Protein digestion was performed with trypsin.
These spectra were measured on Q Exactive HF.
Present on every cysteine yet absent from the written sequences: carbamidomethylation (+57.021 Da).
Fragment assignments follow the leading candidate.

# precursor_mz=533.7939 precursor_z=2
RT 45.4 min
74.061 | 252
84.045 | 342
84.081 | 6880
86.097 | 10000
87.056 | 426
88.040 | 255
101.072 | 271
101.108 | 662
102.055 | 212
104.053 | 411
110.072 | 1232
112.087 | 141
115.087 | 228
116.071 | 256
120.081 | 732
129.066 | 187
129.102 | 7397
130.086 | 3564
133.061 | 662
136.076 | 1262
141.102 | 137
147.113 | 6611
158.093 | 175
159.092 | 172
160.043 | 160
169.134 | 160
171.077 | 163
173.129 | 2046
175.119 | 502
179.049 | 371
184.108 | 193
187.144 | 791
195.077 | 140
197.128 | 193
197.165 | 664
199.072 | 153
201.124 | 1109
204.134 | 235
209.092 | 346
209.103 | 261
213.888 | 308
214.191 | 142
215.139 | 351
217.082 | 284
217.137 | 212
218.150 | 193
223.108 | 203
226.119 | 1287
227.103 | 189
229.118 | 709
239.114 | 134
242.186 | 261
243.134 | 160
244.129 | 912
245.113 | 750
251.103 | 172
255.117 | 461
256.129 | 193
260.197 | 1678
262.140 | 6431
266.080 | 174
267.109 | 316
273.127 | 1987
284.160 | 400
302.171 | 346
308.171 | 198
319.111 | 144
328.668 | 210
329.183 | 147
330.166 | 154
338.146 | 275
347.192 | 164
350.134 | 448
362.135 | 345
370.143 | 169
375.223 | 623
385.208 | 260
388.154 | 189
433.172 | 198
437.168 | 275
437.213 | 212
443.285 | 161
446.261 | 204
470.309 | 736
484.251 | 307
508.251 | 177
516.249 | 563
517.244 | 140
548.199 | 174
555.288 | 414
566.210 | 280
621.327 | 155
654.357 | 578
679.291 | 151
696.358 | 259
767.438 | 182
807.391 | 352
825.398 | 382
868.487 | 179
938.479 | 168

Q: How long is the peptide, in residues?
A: Its length is 9 residues.

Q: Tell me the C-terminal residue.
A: Lysine [K].

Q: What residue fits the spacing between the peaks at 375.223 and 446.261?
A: Peak-to-peak difference 71.038; matches alanine (A), residue mass 71.037.

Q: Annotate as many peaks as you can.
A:
86.097  imm. L/I
129.102  y1-H2O+
84.081  imm. K-NH3
147.113  y1+
130.086  y1-NH3+
260.197  y2+
136.076  imm. Y
101.108  a1+
375.223  y3+
350.134  internal YAD
825.398  y7+
807.391  b7+
84.045  imm. E-H2O
437.168  internal SYAD
242.186  b2+
696.358  y6+
88.040  imm. D
102.055  imm. E
446.261  y4+
938.479  y8+
621.327  b5+
330.166  internal IES
214.191  a2+

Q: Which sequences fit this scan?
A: KIESYADIK
P(correct): 0.99